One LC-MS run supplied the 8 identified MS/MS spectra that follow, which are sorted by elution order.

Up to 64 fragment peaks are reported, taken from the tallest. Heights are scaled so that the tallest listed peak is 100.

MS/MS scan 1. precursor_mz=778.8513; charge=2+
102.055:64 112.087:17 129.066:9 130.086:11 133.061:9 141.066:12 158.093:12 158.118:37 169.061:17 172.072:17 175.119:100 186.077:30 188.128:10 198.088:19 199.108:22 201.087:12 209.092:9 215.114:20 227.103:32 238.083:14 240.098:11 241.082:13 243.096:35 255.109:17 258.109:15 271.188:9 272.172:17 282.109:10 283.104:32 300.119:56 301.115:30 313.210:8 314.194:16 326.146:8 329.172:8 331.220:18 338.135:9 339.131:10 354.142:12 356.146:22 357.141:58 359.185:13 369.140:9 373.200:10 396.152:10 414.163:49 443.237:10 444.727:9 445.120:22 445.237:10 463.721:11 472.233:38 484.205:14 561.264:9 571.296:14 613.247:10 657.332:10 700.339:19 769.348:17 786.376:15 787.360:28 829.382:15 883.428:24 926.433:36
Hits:
1. [+42.0106]-AEGGGAEPEEQERR - 99%
Precursor mass error: +1.1 ppm
Cleavages seen: 7 of 13
Fragment matches:
immonium E: 102.055
immonium R-17: 112.087
int GA: 129.066
y1-17: 158.093
int GGG: 172.072
y1: 175.119
int EP-28: 199.108
int AE: 201.087
int EP-18: 209.092
int EP: 227.103
int EQ-18: 240.098
b2: 243.096
int EQ: 258.109
b3-18: 282.109
b3: 300.119
int EGGG: 301.115
y2-18: 313.210
y2-17: 314.194
y2: 331.220
int EPE-18: 338.135
b4-18: 339.131
int EPE: 356.146
b4: 357.141
b5-18: 396.152
b5: 414.163
y3-17: 443.237
y7-17^2+: 463.721
y7^2+: 472.233
int PEEQ: 484.205
y4-17: 571.296
int PEEQE: 613.247
y5-17: 700.339
int PEEQER: 769.348
y6-17: 829.382
y7-17: 926.433

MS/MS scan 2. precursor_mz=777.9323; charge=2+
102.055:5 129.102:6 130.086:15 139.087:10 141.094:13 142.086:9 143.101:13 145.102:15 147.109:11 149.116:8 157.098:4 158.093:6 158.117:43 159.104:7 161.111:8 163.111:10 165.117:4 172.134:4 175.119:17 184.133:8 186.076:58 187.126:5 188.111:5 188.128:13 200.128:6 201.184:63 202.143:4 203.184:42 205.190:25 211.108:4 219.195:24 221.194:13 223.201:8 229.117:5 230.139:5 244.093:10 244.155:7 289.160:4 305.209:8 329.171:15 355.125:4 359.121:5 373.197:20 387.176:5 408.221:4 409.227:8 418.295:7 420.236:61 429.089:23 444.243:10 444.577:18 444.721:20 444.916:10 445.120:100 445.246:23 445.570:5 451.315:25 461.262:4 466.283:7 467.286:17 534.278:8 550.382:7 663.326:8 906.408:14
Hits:
1. [+304.2054]-DNEDQVVK[+304.2054] - 90%
Precursor mass error: -0.7 ppm
Cleavages seen: 6 of 7
Fragment matches:
immonium E: 102.055
intact tag: 305.209
b1: 420.236
y1: 451.315
b2: 534.278
y2: 550.382
b3: 663.326
b5: 906.408

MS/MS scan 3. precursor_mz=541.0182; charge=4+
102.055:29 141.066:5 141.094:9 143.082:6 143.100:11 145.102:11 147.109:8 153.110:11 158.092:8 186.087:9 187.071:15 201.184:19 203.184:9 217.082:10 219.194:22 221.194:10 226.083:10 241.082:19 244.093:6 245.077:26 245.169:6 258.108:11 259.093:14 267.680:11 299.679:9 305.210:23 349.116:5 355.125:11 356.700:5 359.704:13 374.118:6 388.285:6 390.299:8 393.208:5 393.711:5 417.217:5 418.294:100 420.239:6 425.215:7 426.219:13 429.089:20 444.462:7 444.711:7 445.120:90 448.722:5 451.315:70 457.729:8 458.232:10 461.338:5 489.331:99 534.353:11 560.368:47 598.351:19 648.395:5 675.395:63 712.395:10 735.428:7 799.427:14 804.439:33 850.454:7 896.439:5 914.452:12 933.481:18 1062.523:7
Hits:
1. [+304.2054]-LAADEEENADSNM[+15.9949]K[+304.2054] - 99%
Precursor mass error: -1.3 ppm
Cleavages seen: 12 of 13
Fragment matches:
immonium E: 102.055
int AA: 143.082
int NA-28: 158.092
int NA: 186.087
int AD: 187.071
int DE-28: 217.082
int EN-18: 226.083
int EE-18: 241.082
int EN: 244.093
int DE: 245.077
int AAD: 258.108
int EE: 259.093
y2-64^2+: 267.680
y2^2+: 299.679
intact tag: 305.210
int SNM[+15.9949]: 349.116
y3^2+: 356.700
int DEE: 374.118
a1: 390.299
b1: 418.294
y5-18^2+: 448.722
y1: 451.315
y5^2+: 457.729
a2: 461.338
b2: 489.331
y2-64: 534.353
b3: 560.368
y2: 598.351
y3-64: 648.395
b4: 675.395
y3: 712.395
y4-64: 735.428
y4: 799.427
b5: 804.439
y5-64: 850.454
y5-18: 896.439
y5: 914.452
b6: 933.481
b7: 1062.523

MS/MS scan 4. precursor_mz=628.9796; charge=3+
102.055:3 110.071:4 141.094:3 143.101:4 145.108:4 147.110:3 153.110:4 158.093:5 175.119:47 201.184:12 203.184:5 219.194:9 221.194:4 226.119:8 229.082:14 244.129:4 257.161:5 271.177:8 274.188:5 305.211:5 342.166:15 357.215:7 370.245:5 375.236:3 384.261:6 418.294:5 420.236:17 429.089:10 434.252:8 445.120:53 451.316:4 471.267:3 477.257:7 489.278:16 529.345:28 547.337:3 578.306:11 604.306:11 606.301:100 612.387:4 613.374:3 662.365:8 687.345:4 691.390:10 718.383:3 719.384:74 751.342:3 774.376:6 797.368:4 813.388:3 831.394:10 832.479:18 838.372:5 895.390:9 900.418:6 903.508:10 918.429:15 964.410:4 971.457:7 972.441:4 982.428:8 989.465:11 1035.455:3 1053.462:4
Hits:
1. [+304.2054]-DGEILASGSM[+15.9949]DNTVR - 99%
Precursor mass error: -1.7 ppm
Cleavages seen: 14 of 14
Fragment matches:
immonium E: 102.055
y1-17: 158.093
y1: 175.119
y2-17: 257.161
y2: 274.188
intact tag: 305.211
y3: 375.236
b1: 420.236
y4-18: 471.267
b2: 477.257
y4: 489.278
a3: 578.306
y5: 604.306
b3: 606.301
y6-64: 687.345
a4: 691.390
b4: 719.384
y6: 751.342
y7-64: 774.376
y8-64: 831.394
b5: 832.479
y7: 838.372
y8: 895.390
b6: 903.508
y9-64: 918.429
y9-18: 964.410
y9: 982.428
y10-64: 989.465
y10-18: 1035.455
y10: 1053.462

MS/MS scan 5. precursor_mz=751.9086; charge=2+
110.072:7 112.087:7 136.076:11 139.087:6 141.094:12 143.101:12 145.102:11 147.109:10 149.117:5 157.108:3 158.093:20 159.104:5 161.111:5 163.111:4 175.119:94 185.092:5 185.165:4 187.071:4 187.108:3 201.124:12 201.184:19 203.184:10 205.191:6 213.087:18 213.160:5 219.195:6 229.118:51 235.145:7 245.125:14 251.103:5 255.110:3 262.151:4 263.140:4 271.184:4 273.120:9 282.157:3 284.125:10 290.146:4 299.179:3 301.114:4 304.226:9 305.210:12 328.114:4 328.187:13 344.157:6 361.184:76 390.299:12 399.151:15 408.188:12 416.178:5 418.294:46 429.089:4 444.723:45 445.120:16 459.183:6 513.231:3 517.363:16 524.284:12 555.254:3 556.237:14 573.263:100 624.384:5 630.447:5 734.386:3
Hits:
1. [+304.2054]-IVLANDPDADR - 99%
Precursor mass error: -1.1 ppm
Cleavages seen: 7 of 10
Fragment matches:
immonium R-17: 112.087
y1-18: 157.108
y1-17: 158.093
y1: 175.119
int DP-28: 185.092
int VL-28: 185.165
int DA: 187.071
int DP: 213.087
int VL: 213.160
y2-17: 273.120
int PDA: 284.125
y2: 290.146
int AND: 301.114
intact tag: 305.210
int DPD: 328.114
y3-17: 344.157
y3: 361.184
a1: 390.299
int DPDA: 399.151
b1: 418.294
y4-17: 459.183
b2: 517.363
y5-18: 555.254
y5-17: 556.237
y5: 573.263
b3: 630.447

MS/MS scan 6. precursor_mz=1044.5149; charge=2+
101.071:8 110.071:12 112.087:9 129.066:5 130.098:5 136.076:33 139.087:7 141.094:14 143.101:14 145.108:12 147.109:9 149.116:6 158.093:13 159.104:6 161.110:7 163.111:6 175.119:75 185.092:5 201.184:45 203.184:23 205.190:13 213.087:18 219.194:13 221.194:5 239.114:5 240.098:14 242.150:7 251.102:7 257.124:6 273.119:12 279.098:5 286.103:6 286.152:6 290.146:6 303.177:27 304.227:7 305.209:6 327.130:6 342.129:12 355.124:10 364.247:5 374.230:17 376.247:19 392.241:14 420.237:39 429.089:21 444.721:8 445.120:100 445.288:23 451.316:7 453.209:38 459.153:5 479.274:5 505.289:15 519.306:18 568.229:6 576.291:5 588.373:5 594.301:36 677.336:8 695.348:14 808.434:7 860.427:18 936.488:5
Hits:
1. [+304.2054]-SSDTLQQSLQQDYDR - 99%
Precursor mass error: +3.8 ppm
Cleavages seen: 10 of 14
Fragment matches:
immonium Q: 101.071
immonium R-17: 112.087
immonium Y: 136.076
y1-17: 158.093
y1: 175.119
y2-17: 273.119
y2: 290.146
intact tag: 305.209
a1: 364.247
b1: 392.241
y3: 453.209
b2: 479.274
y4: 568.229
b3-18: 576.291
b3: 594.301
b4-18: 677.336
b4: 695.348
b5: 808.434
b6: 936.488

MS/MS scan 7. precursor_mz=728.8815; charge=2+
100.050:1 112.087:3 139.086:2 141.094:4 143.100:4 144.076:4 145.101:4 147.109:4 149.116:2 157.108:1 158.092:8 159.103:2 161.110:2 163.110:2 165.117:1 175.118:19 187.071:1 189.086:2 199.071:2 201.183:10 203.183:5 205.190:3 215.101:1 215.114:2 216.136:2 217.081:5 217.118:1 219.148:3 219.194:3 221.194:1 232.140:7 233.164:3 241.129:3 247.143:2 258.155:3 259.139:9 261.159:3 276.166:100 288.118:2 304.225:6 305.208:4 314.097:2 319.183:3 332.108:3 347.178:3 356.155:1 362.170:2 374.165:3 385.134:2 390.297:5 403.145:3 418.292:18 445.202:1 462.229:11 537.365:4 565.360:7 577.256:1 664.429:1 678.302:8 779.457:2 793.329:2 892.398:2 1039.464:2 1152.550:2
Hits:
1. [+304.2054]-LFVDTDADTR - 99%
Precursor mass error: -1.9 ppm
Cleavages seen: 8 of 9
Fragment matches:
immonium R-17: 112.087
y1-18: 157.108
y1-17: 158.092
y1: 175.118
int DA: 187.071
int DT-28: 189.086
int DT-18: 199.071
int VD: 215.101
int DT: 217.081
int FV-28: 219.148
int FV: 247.143
y2-18: 258.155
y2-17: 259.139
y2: 276.166
int TDA: 288.118
intact tag: 305.208
int DTD-18: 314.097
int DTD: 332.108
int FVD: 362.170
y3-17: 374.165
a1: 390.297
int DTDA: 403.145
b1: 418.292
y4-17: 445.202
y4: 462.229
a2: 537.365
b2: 565.360
y5: 577.256
b3: 664.429
y6: 678.302
b4: 779.457
y7: 793.329
y8: 892.398
y9: 1039.464

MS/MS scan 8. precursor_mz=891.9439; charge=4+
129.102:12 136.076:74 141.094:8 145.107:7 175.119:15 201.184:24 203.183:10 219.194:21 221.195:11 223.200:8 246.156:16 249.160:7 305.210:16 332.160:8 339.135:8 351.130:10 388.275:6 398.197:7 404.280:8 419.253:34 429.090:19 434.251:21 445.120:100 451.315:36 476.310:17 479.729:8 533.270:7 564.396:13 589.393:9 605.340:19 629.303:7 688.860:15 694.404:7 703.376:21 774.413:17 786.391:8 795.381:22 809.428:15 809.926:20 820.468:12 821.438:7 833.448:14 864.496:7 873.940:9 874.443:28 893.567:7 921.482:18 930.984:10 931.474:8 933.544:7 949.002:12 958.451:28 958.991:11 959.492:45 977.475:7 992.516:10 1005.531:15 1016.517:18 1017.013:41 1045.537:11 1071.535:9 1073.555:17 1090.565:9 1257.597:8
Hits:
1. [+304.2054]-EM[+15.9949]VDYIADYLDGIEGRPVYPDVEPGYLR - 90%
Precursor mass error: +0.8 ppm
Cleavages seen: 13 of 27
Fragment matches:
immonium Y: 136.076
y1: 175.119
intact tag: 305.210
b1: 434.251
y5: 605.340
b4: 795.381
y14^2+: 809.428
y14^2+ isotope: 809.926
y7: 833.448
y15^2+: 873.940
y16-18^2+: 921.482
y8-17: 931.474
b5: 958.451
y17^2+: 958.991
y18^2+: 1016.517
y18^2+ isotope: 1017.013
y9: 1045.537
b6: 1071.535
b8: 1257.597

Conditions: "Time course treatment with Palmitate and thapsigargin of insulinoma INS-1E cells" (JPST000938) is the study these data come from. The sample is from Rattus rattus. Experimental condition: material: INS-1E insulinoma cells; strain: INS-1E. The sample was digested using trypsin. Peptides were fragmented with HCD and the spectra were recorded on LTQ Orbitrap Velos.